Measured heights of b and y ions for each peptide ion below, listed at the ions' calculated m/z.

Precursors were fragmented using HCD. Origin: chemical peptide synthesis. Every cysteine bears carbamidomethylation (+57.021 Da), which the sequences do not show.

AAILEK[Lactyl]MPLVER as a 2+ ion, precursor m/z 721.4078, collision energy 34
143.0815   113 (b2)
175.1190   665 (y1)
256.1656   507 (b3)
304.1616   203 (y2)
369.2496   82 (b4)
403.2299   71 (y3)
498.2922   55 (b5)
516.3140   31 (y4)
613.3668   1000 (y5)
698.4083   67 (b6)
744.4073   603 (y6)
944.5234   718 (y7)
1073.5659   873 (y8)
1186.6500   644 (y9)
1299.7341   63 (y10)

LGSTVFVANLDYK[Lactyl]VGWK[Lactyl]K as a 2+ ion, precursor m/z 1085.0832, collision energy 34
147.1128   195 (y1)
171.1128   190 (b2)
258.1448   205 (b3)
347.2289   623 (y2)
359.1925   105 (b4)
458.2609   107 (b5)
533.3082   224 (y3)
590.3297   1000 (y4)
605.3293   92 (b6)
689.3981   663 (y5)
889.5142   349 (y6)
1052.5775   389 (y7)
1167.6045   323 (y8)
1280.6885   242 (y9)
1394.7314   387 (y10)
1465.7686   624 (y11)
1564.8369   238 (y12)
1711.9054   199 (y13)

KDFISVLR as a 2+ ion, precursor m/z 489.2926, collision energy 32
175.1190   387 (y1)
244.1292   322 (b2)
288.2030   79 (y2)
294.1974   25 (y5++)
367.7316   20 (y6++)
387.2714   253 (y3)
391.1976   152 (b3)
587.3875   287 (y5)
591.3137   66 (b5)
734.4559   1000 (y6)
803.4662   38 (b7)
849.4828   7 (y7)

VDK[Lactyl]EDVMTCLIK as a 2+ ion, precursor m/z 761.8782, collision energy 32
147.1128   871 (y1)
215.1026   622 (b2)
260.1969   403 (y2)
373.2809   300 (y3)
415.2187   1000 (b3)
445.2022   449 (b7++)
544.2613   382 (b4)
654.8305   85 (y10++)
659.2883   237 (b5)
758.3567   259 (b6)
765.3997   12 (y6)
1150.4755   77 (b9)
1376.6436   15 (b11)

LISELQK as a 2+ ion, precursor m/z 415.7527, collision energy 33
147.1128   167 (y1)
227.1754   123 (b2)
259.1526   39 (y4++)
275.1714   231 (y2)
388.2554   262 (y3)
443.2500   39 (b4)
517.2980   56 (y4)
604.3301   1000 (y5)
717.4141   283 (y6)

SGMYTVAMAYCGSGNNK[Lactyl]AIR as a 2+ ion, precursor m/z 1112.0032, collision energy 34
175.1190   784 (y1)
276.1013   505 (b3)
288.2030   242 (y2)
359.2401   242 (y3)
540.2123   175 (b5)
559.3562   142 (y4)
710.3178   112 (b7)
844.4636   420 (y7)
931.4955   222 (y8)
988.5170   1000 (y9)